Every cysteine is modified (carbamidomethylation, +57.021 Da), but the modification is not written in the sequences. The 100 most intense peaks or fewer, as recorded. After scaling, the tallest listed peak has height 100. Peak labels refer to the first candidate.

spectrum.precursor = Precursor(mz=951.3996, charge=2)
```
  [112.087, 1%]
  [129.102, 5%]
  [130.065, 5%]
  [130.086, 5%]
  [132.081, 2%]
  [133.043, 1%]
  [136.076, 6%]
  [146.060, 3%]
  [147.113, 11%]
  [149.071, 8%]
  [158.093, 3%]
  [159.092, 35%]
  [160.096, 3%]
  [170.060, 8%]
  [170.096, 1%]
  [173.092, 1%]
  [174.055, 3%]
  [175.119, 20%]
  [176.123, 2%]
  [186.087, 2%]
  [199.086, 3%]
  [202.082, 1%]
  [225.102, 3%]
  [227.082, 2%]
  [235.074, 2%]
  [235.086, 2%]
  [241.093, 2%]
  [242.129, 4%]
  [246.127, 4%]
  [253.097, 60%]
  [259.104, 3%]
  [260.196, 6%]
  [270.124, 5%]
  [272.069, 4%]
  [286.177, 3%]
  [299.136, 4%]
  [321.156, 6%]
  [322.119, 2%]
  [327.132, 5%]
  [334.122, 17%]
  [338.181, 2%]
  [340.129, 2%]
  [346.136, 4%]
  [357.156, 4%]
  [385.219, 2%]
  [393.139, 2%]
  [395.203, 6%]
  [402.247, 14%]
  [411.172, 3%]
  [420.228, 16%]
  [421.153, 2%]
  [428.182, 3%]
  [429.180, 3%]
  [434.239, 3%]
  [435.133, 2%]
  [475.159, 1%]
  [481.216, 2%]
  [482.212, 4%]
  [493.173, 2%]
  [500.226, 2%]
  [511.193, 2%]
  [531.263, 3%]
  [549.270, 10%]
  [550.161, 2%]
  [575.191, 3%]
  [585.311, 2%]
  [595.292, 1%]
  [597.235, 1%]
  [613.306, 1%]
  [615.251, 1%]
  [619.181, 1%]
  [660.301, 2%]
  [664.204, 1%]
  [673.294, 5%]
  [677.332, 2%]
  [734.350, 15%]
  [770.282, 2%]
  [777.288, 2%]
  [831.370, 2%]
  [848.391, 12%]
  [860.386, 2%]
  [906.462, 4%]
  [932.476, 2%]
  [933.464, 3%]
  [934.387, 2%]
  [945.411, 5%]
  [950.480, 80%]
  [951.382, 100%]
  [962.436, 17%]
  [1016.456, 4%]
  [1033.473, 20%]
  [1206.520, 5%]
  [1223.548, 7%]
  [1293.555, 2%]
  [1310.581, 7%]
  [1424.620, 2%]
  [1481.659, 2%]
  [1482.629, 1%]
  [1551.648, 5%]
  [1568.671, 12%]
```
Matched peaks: 147.113 [y(1) +K], 260.196 [y(2) +I], 420.228 [y(3) +C], 549.270 [y(4) +E], 677.332 [y(5) +Q], 734.350 [y(6) +G], 848.391 [y(7) +N], 962.436 [y(8) +N], 1033.473 [y(9) +A], 1223.548 [y(10) +W(kyn)], 1310.581 [y(11) +S], 1424.620 [y(12) +N], 1568.671 [y(14) +SG], 334.122 [b(2) +WM(ox)], 421.153 [b(3) +S], 129.102 [y(1)-H2O], 130.086 [y(1)-NH3], 531.263 [y(4)-H2O], 660.301 [y(5)-NH3], 831.370 [y(7)-NH3], 945.411 [y(8)-NH3], 1016.456 [y(9)-NH3], 1206.520 [y(10)-NH3], 1293.555 [y(11)-NH3], 1551.648 [y(14)-NH3], 270.124 [b(2)-CH4SO], 357.156 [b(3)-CH4SO], 575.191 [b(5)-NH3], 615.251 [b(6)-CH4SO], 158.093 [int(AN-CO)], 186.087 [int(AN)], 202.082 [int(NS)], 235.074 [int(M(ox)S)], 241.093 [int(SGN-H2O)], 259.104 [int(SGN)], 346.136 [int(SGNS)], 475.159 [int(GQEC)], 133.043 [Imm-C(cam)], 159.092 [Imm-W], 160.096 [Imm-W isotope]
Sequence: WM(ox)SGNSW(kyn)ANNGQECIK (0.85)
PTMs: oxidation on M2 and oxidation to kynurenine on W7 | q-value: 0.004 | Precursor neutral mass: 1900.785 Da | Order taken from the database: W1-M2

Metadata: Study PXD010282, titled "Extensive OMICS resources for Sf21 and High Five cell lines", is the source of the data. Organisms in this study: Spodoptera frugiperda and Trichoplusia ni. Proteolysis was carried out with trypsin. Multiply charged fragments may be listed at their singly charged m/z, since the data were charge-deconvoluted.